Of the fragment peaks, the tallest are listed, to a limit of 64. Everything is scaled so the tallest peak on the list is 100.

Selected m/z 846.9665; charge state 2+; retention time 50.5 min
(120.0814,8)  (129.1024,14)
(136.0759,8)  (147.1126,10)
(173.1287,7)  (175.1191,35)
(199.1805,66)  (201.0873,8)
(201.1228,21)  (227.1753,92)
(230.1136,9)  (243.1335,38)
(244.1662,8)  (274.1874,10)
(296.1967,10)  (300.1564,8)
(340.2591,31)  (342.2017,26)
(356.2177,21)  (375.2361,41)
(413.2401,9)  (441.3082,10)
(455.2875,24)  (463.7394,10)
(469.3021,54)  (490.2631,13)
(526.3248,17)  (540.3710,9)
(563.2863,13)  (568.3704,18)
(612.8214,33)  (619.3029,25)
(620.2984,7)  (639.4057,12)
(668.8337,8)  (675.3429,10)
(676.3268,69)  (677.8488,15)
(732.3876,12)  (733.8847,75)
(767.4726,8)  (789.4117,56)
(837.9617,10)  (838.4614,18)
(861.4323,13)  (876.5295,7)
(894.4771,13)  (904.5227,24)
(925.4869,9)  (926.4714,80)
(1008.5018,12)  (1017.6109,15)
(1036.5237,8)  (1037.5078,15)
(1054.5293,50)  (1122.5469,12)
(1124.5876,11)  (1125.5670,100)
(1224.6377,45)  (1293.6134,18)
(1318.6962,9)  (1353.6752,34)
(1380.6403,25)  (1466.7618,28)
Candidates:
1) LILEVAQHLGEN[Deamidated]TVR (confident)
PTMs: deamidation on N12; Theoretical neutral mass: 1691.9206 Da; Intensity explained: 83%; Cleavages seen: 13 of 14; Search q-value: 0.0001; Protein match: ATP synthase subunit beta (PSYICH_LOCUS10510, A0A9P0GE64); Position in protein: 85-99; Species: Psylliodes chrysocephalus
Fragment assignments: 1125.57 y10 | 227.18 b2 | 926.47 y8 | 733.88 y13 2+ | 676.33 y6 | 199.18 a2 | 789.41 y7 | 469.30 b4 | 1054.53 y9 | 1224.64 y11 | 375.24 y3 | 243.13 LE internal | 175.12 y1 | 1353.68 y12 | 612.82 y11 2+ | 340.26 b3 | 1466.76 y13 | 342.20 LEV internal | 619.30 y5 | 455.29 ILEV internal | 904.52 b8 | 356.22 ILE internal | 201.12 TV internal | 568.37 b5 | 838.46 p-NH3 2+ | 1037.51 y9-NH3 | 1017.61 b9 | 490.26 y4 | 563.29 y10 2+ | 639.41 b6 | 441.31 a4 | 837.96 p-H2O 2+ | 274.19 y2 | 463.74 y8 2+ | 413.24 LEVA internal | 1318.70 b12 | 300.16 EVA internal | 1036.52 y9-H2O | 767.47 b7 | 668.83 y12-NH3 2+ | 173.13 TV-CO internal | 876.53 a8

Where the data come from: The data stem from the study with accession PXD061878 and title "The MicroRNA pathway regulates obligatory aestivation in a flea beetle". The sample was prepared from Psylliodes chrysocephalus. The sample: material: whole body, adult females (pool of 4). Protease for the digest: trypsin. Fragmentation was carried out by HCD, with Q Exactive as the instrument.